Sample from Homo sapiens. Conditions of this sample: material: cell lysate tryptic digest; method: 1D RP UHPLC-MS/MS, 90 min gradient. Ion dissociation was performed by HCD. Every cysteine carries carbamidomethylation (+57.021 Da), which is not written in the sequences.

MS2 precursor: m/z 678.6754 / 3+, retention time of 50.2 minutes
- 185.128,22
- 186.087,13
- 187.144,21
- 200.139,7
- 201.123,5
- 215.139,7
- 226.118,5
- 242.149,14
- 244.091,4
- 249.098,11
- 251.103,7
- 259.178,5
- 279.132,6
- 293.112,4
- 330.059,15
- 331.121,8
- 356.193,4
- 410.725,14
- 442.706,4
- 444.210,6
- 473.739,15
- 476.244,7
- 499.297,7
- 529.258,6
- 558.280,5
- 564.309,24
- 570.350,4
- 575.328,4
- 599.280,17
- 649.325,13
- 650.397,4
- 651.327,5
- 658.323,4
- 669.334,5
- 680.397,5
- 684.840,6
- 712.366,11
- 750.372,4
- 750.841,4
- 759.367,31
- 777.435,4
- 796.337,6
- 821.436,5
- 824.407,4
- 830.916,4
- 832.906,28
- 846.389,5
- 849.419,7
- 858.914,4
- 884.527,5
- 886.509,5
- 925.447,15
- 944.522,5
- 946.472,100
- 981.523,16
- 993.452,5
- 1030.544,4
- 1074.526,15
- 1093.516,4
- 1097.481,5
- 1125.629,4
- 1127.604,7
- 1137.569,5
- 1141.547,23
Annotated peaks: b2 at 185.13, int(GQ) at 186.09, int(IS) at 201.12, int(QP) at 226.12, b3 at 242.15, int(EN) at 244.09, int(SY) at 251.10, int(NLQ) at 356.19, int(SENL) at 444.21, y8^2 at 473.74, y9-NH3^2 at 529.26, y5 at 599.28, y11^2 at 651.33, y6 at 712.37, y13-H2O^2 at 750.37, y13^2 at 759.37, y14-NH3^2 at 824.41, y14^2 at 832.91, y7 at 849.42, y16^2 at 925.45, y8 at 946.47, y9 at 1074.53
Best candidate: ALGQFSENLQPHISSYSR [99%]
Mods: none | Chemical formula: C89H136N26O29 | Explained intensity: 52% | Backbone bonds with an ion: 10 of 17 | Organism: Homo sapiens